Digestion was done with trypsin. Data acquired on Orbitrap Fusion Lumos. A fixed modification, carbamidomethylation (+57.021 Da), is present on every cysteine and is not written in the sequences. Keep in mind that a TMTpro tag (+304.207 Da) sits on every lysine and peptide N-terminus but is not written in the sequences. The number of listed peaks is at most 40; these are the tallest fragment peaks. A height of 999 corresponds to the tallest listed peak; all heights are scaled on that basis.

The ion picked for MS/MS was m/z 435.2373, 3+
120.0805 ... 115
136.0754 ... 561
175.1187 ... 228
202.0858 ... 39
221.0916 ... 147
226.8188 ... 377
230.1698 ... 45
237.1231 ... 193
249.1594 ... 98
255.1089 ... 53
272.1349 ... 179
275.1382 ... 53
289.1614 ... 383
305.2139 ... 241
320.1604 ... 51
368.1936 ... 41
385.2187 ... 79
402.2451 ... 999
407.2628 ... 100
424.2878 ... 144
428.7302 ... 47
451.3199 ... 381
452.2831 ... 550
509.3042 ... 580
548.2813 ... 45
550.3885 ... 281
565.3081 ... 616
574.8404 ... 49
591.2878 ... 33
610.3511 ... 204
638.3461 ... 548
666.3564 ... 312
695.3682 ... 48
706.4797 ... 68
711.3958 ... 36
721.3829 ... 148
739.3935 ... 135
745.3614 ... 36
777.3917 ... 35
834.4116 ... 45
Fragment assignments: 175.1187 y1; 289.1614 y2; 402.2451 y3; 565.3081 y4; 666.3564 y5; 452.2831 b1; 509.3042 b2; 638.3461 b3; 739.3935 b4; 272.1349 y2-NH3; 385.2187 y3-NH3; 548.2813 y4-NH3; 777.3917 y6-H2O; 834.4116 y7-H2O; 721.3829 b4-H2O; 424.2878 a1; 610.3511 a3; 711.3958 a4; 120.0805 imm F; 136.0754 imm Y; 305.2139 whole tag
Best match: FGETYINR
Certainty: 99%
Modifications: only the fixed ones; Calculated mass: 1302.6893 Da; Intensity explained: 74%; Bond coverage: 7 of 7; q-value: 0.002; Neutral mass: 1302.690 Da; Order not fixed by the main ion series: none